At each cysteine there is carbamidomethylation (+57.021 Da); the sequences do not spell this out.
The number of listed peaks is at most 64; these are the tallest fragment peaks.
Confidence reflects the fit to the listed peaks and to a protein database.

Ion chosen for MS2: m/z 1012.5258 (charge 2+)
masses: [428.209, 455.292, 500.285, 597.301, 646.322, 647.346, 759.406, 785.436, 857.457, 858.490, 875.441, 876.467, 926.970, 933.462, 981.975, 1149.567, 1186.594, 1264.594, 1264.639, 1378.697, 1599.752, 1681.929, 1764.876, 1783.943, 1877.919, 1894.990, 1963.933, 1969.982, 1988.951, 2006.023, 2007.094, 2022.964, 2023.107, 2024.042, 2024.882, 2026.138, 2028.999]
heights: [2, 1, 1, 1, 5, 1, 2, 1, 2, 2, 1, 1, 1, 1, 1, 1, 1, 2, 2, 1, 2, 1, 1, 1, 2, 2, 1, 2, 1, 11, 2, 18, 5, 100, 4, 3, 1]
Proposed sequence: EIKEFLDQYVIGQDQAK, probability 90%
PTMs: none
Mass error: +5.3 ppm
Backbone bonds with an ion: 7 of 16
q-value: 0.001
Precursor neutral mass: 2023.037 Da
Stretches of unproven order: I2-F5, Q8-V10, G12-A16
Annotation: 646.322 [y6+] | 647.346 [b5+] | 759.406 [y7+] | 857.457 [b7-H2O+] | 875.441 [b7+] | 1149.567 [y10+] | 1264.639 [y11+] | 1764.876 [y15-NH3+] | 1877.919 [b16+] | 1894.990 [y16+] | 2024.042 [precursor+]

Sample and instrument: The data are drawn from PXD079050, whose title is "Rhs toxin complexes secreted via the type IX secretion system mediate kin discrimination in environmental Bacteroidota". The sample was taken from Chryseobacterium nematophagum. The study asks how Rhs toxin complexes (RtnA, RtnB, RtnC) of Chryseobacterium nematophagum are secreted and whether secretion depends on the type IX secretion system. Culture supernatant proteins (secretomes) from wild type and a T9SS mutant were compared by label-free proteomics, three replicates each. The sample: material: culture supernatant (secreted proteins); time: overnight culture; extract: TCA precipitation. The peptides result from digestion with trypsin. The instrument was timsTOF HT.